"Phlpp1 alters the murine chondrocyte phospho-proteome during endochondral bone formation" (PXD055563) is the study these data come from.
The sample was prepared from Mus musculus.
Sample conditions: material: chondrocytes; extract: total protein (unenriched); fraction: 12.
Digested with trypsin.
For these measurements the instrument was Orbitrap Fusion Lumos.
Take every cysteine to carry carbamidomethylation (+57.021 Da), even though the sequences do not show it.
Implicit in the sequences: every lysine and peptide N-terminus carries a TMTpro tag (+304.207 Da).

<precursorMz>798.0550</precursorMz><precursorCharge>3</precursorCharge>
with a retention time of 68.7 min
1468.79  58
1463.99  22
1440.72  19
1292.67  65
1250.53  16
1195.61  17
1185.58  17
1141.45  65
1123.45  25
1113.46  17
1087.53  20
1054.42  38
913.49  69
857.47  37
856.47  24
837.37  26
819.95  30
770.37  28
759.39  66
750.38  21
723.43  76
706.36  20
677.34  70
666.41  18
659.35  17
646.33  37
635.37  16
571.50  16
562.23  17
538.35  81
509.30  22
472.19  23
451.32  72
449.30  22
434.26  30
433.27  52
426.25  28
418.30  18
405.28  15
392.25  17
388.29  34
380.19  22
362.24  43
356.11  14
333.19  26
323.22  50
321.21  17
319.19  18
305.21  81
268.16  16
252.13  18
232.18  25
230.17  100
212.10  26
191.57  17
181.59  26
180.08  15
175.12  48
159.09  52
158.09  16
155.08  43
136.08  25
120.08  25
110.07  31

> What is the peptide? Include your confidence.
QEDCCGSIGTAWGQSK
ID confidence: confident

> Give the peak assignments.
m/z 159.09: Imm-W
m/z 305.21: whole tag
m/z 405.28: a1
m/z 433.27: b1
m/z 451.32: y1
m/z 538.35: y2
m/z 666.41: y3
m/z 677.34: b3
m/z 723.43: y4
m/z 837.37: b4
m/z 1054.42: b6
m/z 1113.46: a7
m/z 1123.45: b7-H2O
m/z 1141.45: b7

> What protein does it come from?
Latent-transforming growth factor beta-binding protein 3 (Ltbp3, Q61810), residues 297 to 312 (other genes whose proteins hold it: 1).